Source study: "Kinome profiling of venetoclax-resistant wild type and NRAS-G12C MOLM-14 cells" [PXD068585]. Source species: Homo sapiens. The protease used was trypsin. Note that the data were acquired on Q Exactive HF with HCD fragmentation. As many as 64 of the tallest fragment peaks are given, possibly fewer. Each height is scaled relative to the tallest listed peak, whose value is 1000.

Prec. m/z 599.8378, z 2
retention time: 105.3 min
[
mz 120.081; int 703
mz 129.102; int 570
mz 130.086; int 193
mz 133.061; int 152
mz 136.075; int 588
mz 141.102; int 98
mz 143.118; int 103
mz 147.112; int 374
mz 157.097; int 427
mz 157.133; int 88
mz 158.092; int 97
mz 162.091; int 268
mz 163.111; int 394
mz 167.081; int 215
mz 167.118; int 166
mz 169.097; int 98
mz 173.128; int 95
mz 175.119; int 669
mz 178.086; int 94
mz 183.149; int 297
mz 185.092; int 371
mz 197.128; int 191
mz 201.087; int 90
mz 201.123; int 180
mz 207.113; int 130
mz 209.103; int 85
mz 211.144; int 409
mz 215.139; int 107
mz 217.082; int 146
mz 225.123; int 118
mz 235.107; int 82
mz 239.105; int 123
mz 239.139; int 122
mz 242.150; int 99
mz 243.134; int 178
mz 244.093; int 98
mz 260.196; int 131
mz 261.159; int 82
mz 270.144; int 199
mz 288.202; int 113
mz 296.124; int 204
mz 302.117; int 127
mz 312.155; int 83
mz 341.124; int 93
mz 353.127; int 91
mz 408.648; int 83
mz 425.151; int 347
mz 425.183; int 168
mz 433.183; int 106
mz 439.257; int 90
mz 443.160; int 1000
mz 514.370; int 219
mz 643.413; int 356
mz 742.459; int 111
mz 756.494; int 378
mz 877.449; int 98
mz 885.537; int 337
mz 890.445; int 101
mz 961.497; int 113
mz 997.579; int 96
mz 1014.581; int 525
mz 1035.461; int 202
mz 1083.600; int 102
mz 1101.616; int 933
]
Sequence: PSEEIEILLR
How sure: very high
Modified residues: none
Molecular formula: C53H91N13O18
Monoisotopic mass: 1197.6605 Da
Residues the ladder does not order: none
Peak labels: 175.119 (y1), 288.202 (y2), 514.370 (y4), 643.413 (y5), 756.494 (y6), 885.537 (y7), 1014.581 (y8), 1101.616 (y9), 185.092 (b2), 158.092 (y1-17), 1083.600 (y9-18), 167.081 (b2-18), 296.124 (b3-18), 157.097 (a2)